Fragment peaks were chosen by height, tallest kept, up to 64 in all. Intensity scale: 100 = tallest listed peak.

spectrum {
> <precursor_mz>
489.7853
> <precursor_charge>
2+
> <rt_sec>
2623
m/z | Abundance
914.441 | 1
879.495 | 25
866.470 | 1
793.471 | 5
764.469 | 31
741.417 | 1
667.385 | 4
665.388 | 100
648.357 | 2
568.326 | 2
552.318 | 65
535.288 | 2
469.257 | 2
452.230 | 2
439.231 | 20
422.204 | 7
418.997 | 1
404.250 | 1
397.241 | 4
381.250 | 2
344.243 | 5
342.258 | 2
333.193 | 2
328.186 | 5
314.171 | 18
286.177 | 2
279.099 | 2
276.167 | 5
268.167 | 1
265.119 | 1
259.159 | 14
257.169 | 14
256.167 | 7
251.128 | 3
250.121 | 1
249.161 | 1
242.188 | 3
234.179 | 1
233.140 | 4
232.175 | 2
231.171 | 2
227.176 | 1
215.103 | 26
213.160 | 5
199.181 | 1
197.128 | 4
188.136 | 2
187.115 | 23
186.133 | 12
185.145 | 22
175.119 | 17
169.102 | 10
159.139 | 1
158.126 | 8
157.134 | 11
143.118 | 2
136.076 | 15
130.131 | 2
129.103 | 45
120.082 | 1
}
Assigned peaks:
175.12,y1 +R
276.17,y2 +T
439.23,y3 +Y
552.32,y4 +I
764.47,y6 +VI
879.50,y7 +D
215.10,b2 +VD
314.17,b3 +V
422.20,y3-17
535.29,y4-17
286.18,a3
199.18,II-28 internal
213.16,VI internal
227.18,II internal
265.12,YT internal
328.19,DVI internal
136.08,Imm-Y
Call: VDVIIYTR (prob. 0.99)
PTMs: none
Calculated mass: 977.5546 Da
Mass error: +1.5 ppm
Bond coverage: 7 of 7
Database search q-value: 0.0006
From protein: Glutaredoxin (grxC, Q57B16)
Neutral mass: 977.556 Da

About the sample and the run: The material is from Brucella abortus. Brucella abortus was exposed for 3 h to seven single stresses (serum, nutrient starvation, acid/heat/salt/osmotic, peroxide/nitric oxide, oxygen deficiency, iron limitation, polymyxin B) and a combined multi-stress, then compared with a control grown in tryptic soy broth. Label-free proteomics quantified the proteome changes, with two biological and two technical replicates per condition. Sample conditions: strain: 104-M; material: cells. The peptides result from digestion with trypsin. Instrument of acquisition: Q Exactive.